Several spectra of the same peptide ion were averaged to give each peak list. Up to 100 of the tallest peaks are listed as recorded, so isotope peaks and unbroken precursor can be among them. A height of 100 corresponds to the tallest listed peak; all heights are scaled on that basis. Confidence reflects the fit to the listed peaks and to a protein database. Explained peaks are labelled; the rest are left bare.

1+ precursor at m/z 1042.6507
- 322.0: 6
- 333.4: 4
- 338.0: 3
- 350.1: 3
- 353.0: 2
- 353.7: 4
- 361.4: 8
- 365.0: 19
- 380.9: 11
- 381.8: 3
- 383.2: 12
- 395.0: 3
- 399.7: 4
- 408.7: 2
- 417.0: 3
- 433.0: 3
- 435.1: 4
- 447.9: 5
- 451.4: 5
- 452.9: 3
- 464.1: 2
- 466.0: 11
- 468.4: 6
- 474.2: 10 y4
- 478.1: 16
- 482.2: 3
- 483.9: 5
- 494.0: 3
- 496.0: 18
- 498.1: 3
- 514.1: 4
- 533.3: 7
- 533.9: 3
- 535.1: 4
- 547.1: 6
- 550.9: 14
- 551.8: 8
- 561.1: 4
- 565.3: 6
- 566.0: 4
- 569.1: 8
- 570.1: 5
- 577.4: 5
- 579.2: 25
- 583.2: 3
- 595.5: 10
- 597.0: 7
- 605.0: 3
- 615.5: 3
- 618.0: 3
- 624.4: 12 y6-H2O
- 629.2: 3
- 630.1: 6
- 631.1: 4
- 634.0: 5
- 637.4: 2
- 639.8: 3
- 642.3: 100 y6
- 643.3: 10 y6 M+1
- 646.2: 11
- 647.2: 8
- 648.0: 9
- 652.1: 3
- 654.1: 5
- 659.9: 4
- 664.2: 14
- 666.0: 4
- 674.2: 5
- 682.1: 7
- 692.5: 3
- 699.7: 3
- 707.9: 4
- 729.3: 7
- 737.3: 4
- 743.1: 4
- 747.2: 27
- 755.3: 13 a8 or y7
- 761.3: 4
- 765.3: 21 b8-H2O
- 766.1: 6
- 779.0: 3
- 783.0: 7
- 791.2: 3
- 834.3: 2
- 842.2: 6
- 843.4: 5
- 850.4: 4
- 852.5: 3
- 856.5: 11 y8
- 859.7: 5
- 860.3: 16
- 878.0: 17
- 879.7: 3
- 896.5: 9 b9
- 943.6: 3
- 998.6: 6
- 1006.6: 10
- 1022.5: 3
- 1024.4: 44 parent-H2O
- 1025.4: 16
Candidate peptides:
  VSTLPAITLK [99%]
Formula: C48H87N11O14
Calculated monoisotopic mass: 1041.6434 Da
Explained intensity: 29%
Bond coverage: 4 of 9
Protein: Cathepsin D (CTSD, P07339)
Protein's organism: Homo sapiens
Residues the ladder does not order: V1-S2, T3-L4, P5-A6, I7-L9

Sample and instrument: Sample species: Homo sapiens. Fragmentation | CID. Fragment m/z values are accurate only to about 0.5.